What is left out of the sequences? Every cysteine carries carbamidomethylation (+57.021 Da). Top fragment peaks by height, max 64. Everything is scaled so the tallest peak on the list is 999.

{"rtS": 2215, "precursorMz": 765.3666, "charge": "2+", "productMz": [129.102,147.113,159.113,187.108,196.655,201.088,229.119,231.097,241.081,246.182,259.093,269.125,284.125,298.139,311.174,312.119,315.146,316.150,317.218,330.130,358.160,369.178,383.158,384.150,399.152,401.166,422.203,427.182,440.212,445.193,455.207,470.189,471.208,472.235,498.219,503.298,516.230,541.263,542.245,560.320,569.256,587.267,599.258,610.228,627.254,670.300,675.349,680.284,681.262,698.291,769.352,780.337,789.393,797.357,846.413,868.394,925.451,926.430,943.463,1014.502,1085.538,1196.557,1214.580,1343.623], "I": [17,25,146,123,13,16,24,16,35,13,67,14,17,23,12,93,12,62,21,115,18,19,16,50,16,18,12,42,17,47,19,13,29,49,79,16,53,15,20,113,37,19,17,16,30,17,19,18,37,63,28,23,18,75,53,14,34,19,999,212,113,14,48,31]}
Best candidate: SVEEAAPGNDGWAVK
Confidence: 99%
Mods: none
Precursor mass error: +1.9 ppm
Matched intensity: 85%
Neutral mass: 1528.719 Da
Peaks accounted for:
129.102 y1-18
147.113 y1
159.113 a2
187.108 b2
201.088 EA internal
229.119 VE internal
231.097 EE-28 internal
241.081 EE-18 internal
246.182 y2
259.093 EE internal
269.125 PGN internal
298.139 b3-18
312.119 EEA-18 internal
315.146 GWA internal
316.150 b3
317.218 y3
330.130 EEA internal
358.160 VEE internal
369.178 EAAP internal
384.150 PGND internal
401.166 EEAA internal
427.182 b4-18
445.193 b4
472.235 y9(2+)
498.219 b5-18
503.298 y4
516.230 b5
560.320 y5
569.256 b6-18
587.267 b6
627.254 PGNDGW internal
675.349 y6
789.393 y7
846.413 y8
925.451 y9-18
926.430 y9-17
943.463 y9
1014.502 y10
1085.538 y11
1214.580 y12
1343.623 y13

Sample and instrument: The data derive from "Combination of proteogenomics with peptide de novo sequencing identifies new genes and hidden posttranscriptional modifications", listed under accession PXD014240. Organism: Sordaria macrospora. Sample conditions: strain: R19027 (wild type); genotype: wild type; genome: PRJNA391581; material: mycelium; time: 7 days; medium: BMM liquid medium; method: trypsin digestion, pH 8. Enzymatic digestion was performed using trypsin.